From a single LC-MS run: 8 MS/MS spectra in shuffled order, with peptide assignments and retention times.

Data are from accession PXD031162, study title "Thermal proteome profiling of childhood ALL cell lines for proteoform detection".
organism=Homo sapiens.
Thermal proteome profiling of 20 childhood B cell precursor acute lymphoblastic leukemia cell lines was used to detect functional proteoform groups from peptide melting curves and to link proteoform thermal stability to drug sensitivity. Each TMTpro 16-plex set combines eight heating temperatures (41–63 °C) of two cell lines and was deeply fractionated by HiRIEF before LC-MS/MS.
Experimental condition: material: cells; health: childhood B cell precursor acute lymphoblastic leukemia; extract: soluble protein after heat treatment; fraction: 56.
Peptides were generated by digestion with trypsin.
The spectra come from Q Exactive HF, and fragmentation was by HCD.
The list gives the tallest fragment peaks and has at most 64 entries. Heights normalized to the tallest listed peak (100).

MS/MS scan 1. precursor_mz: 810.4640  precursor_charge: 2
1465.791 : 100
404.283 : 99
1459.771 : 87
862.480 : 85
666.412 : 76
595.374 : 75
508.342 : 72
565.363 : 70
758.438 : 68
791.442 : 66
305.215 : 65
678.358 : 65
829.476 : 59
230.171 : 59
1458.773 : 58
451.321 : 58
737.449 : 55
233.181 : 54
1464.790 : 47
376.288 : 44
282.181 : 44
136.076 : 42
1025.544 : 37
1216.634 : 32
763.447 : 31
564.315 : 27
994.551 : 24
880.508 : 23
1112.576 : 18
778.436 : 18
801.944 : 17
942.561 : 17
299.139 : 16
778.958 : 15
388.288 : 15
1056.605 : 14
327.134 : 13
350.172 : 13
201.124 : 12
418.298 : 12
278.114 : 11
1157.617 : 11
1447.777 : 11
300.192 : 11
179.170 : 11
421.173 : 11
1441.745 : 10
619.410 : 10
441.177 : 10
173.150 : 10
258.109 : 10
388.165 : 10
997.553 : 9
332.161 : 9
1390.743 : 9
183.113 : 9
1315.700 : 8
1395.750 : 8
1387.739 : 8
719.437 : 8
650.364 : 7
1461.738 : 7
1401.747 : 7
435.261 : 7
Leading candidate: [TMTpro]-VC[Carbamidomethyl]NLAYSGK[TMTpro] (probable)
Peak identities:
136.08	imm. Y
305.22	cleaved tag
376.29	a1
388.17	internal C[Carbamidomethyl]NL
404.28	b1
451.32	y1
508.34	y2
564.32	b2
595.37	y3
650.36	a3
678.36	b3
758.44	y4
763.45	a4
791.44	b4
801.94	p-17(2+)
829.48	y5
862.48	b5
942.56	y6
997.55	a6
1025.54	b6
1056.61	y7
1112.58	b7
1216.63	y8
tR = 33.7 min

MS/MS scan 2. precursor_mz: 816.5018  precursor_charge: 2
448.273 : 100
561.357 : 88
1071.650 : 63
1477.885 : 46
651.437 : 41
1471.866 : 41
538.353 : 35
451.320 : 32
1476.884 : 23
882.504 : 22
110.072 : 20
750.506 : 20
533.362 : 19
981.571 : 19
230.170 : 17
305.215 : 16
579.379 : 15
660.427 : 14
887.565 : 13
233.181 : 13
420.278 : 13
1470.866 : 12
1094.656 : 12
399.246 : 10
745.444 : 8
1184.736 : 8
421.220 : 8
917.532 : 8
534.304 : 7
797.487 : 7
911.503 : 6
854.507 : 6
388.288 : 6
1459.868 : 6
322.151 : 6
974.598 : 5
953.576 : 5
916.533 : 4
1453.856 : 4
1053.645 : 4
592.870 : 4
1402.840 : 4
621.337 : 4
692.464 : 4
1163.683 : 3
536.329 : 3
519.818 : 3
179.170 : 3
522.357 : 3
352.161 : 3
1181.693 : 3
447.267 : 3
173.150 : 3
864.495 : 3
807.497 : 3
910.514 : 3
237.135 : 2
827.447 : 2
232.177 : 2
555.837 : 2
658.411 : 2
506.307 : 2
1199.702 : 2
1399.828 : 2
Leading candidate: [TMTpro]-E[Methyl]IPSHVLSK[TMTpro] (probable)
Peak identities:
110.07	imm. H
237.14	internal HV
305.22	cleaved tag
322.15	internal PSH
420.28	a1
421.22	internal PSHV
448.27	b1
451.32	y1
533.36	a2
534.30	internal PSHVL
536.33	y7(2+)
538.35	y2
561.36	b2
592.87	y8(2+)
621.34	internal PSHVLS
651.44	y3
658.41	b3
745.44	b4
750.51	y4
807.50	p-18(2+)
854.51	a5
864.50	b5-18
882.50	b5
887.57	y5
953.58	a6
974.60	y6
981.57	b6
1053.65	y7-18
1071.65	y7
1094.66	b7
1163.68	b8-18
1181.69	b8
1184.74	y8
tR = 33.7 min

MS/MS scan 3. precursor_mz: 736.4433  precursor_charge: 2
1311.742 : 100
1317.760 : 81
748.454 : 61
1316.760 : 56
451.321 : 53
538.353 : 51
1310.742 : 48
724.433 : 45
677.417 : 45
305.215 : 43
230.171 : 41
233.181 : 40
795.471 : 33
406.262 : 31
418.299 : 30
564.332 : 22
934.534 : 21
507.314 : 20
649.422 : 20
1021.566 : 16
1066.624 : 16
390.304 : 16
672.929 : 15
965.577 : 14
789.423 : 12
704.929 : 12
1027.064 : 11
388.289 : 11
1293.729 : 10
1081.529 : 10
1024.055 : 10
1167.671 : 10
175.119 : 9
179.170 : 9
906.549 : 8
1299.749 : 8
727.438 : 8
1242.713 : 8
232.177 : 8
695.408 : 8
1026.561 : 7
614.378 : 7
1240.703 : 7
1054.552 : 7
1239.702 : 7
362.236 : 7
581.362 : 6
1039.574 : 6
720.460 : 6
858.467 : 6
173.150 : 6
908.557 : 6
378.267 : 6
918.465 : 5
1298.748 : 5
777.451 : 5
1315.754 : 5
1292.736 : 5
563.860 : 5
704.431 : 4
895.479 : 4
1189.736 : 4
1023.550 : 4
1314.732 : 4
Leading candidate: [TMTpro]-TTGLAWSK[TMTpro] (secure)
Peak identities:
305.22	cleaved tag
378.27	a1
406.26	b1
451.32	y1
507.31	b2
538.35	y2
564.33	b3
649.42	a4
677.42	b4
720.46	a5
724.43	y3
727.44	p-18(2+)
748.45	b5
795.47	y4
908.56	y5
934.53	b6
965.58	y6
1021.57	b7
1066.62	y7
tR = 36.9 min

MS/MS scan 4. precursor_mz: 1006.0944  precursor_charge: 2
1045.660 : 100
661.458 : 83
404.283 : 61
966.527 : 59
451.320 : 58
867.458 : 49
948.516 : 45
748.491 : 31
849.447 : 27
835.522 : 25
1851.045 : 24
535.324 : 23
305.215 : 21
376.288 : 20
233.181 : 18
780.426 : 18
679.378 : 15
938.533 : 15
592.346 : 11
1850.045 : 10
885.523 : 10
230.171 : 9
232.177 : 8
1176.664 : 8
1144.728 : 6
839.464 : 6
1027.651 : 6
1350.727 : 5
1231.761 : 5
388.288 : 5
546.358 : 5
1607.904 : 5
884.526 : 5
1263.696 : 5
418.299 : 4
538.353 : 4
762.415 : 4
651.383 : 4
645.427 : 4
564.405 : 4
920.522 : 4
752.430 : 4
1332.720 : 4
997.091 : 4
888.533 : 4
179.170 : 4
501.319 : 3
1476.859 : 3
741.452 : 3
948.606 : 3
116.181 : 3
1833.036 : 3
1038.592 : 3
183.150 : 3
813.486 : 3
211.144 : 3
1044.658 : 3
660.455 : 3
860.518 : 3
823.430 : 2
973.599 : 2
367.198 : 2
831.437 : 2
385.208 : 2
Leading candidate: [TMTpro]-VMGSTSVPLSSPLK[TMTpro] (secure)
Peak identities:
183.15	internal PL-28
211.14	internal PL
305.22	cleaved tag
376.29	a1
385.21	internal TSVP
404.28	b1
451.32	y1
535.32	b2
564.41	y2
592.35	b3
651.38	a4
661.46	y3
679.38	b4
748.49	y4
752.43	a5
762.42	b5-18
780.43	b5
835.52	y5
839.46	a6
849.45	b6-18
867.46	b6
938.53	a7
948.52	b7-18
948.61	y6
966.53	b7
997.09	p-18(2+)
1027.65	y7-18
1045.66	y7
1144.73	y8
1176.66	b9
1231.76	y9
1263.70	b10
1332.72	b11-18
1350.73	b11
1476.86	y12
1607.90	y13
tR = 45.7 min

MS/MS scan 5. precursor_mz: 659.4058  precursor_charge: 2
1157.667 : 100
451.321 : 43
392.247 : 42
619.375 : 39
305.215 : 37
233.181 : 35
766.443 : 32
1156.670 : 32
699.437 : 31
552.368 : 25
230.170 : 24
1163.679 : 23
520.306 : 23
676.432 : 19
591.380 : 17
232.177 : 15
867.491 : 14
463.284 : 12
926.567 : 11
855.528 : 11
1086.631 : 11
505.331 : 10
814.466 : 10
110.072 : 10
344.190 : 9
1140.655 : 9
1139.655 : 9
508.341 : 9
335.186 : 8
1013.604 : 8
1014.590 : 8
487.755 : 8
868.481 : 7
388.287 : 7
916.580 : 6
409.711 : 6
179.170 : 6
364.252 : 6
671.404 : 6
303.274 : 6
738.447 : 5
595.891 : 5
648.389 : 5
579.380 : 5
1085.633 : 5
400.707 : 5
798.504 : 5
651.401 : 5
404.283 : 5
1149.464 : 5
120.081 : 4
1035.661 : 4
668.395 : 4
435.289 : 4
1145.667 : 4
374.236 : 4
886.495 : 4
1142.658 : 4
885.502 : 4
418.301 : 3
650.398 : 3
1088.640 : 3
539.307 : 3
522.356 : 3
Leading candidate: [TMTpro]-SAGVFTK[TMTpro] (secure)
Peak identities:
120.08	imm. F
305.22	cleaved tag
364.25	a1
392.25	b1
435.29	a2
451.32	y1
463.28	b2
520.31	b3
552.37	y2
591.38	a4
619.38	b4
650.40	p-18(2+)
699.44	y3
738.45	a5
766.44	b5
798.50	y4
855.53	y5
867.49	b6
926.57	y6
tR = 32.7 min

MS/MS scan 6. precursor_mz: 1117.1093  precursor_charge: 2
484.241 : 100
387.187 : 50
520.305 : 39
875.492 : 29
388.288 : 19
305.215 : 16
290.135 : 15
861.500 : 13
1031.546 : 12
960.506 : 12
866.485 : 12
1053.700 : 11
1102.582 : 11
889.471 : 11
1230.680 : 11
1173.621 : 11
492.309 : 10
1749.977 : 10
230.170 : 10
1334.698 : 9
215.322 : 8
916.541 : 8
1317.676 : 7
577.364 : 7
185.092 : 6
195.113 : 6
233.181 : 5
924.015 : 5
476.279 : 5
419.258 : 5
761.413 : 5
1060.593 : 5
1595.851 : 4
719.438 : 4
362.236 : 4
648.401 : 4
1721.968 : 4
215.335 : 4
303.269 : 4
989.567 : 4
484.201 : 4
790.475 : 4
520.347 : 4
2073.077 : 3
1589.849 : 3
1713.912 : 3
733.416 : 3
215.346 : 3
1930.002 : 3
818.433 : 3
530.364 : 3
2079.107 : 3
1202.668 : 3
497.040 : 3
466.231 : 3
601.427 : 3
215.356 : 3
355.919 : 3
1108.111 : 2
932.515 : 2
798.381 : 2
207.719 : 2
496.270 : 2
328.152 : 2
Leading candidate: [TMTpro]-GGTPGSGAAAAAGSK[TMTpro]PPPSS (secure)
Peak identities:
185.09	internal PS
195.11	internal PP
290.14	y3
305.22	cleaved tag
362.24	b1
387.19	y4
419.26	b2
466.23	y5-18
484.24	y5
492.31	a3
520.31	b3
530.36	internal K[TMTpro]P
577.36	internal GSK[TMTpro]
648.40	internal AGSK[TMTpro]
733.42	a6
761.41	b6
818.43	b7
866.49	b15-18(2+)
875.49	b15(2+)
889.47	b8
916.54	y6
924.02	b16(2+)
932.52	a9
960.51	b9
1031.55	b10
1060.59	y8
1102.58	b11
1108.11	p-18(2+)
1173.62	b12
1202.67	y10
1317.68	b14
1713.91	y17
1749.98	b15
tR = 26.4 min

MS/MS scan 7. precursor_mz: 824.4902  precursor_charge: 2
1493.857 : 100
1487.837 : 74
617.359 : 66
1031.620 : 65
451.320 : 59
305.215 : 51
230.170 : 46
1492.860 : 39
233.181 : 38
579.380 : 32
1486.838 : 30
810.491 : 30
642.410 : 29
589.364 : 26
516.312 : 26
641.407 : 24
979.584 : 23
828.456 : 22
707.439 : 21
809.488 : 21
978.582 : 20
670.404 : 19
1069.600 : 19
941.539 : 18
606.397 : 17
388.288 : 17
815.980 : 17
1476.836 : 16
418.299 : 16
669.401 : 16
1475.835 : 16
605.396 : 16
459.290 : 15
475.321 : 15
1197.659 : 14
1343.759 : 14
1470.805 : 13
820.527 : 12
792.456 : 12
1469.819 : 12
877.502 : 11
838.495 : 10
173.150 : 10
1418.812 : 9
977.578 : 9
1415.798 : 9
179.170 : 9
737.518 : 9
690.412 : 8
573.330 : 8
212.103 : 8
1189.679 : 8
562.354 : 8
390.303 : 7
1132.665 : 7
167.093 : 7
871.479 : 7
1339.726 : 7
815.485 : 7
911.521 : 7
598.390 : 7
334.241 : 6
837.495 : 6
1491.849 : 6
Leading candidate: [TMTpro]-PGGTPNLQQK[TMTpro] (secure)
Peak identities:
305.22	cleaved tag
451.32	y1
459.29	b2
516.31	b3
562.35	y2-17
579.38	y2
589.36	a4
617.36	b4
690.41	y3-17
707.44	y3
815.49	p-18(2+)
815.98	p-17(2+)
820.53	y4
828.46	b6
941.54	b7
1031.62	y6
1069.60	b8
1132.67	y7
1189.68	y8
1197.66	b9
tR = 29.5 min

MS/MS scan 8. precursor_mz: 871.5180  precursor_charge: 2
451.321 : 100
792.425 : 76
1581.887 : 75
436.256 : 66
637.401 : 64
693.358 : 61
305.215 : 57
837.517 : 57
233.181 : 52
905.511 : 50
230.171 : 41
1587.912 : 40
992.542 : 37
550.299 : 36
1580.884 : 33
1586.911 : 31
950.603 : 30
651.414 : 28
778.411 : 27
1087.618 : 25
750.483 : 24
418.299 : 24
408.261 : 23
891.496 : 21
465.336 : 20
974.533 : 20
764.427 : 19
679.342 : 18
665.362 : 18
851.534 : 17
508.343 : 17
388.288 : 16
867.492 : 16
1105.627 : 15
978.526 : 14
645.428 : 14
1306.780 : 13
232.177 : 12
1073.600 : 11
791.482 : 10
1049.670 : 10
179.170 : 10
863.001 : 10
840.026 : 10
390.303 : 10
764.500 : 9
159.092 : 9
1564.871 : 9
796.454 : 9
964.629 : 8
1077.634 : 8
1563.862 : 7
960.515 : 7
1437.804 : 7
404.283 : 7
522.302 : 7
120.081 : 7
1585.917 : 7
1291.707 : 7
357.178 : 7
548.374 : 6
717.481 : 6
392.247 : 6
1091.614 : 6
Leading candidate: [TMTpro]-MNE[Methyl]VISLWK[TMTpro] (probable)
Peak identities:
159.09	imm. W
305.22	cleaved tag
357.18	internal NE[Methyl]V
408.26	a1
436.26	b1
451.32	y1
522.30	a2
550.30	b2
637.40	y2
665.36	a3
693.36	b3
750.48	y3
764.43	a4
792.43	b4
837.52	y4
863.00	p-17(2+)
905.51	b5
950.60	y5
974.53	b6-18
992.54	b6
1049.67	y6
1077.63	a7
1087.62	b7-18
1105.63	b7
1291.71	b8
1306.78	y8
tR = 53.7 min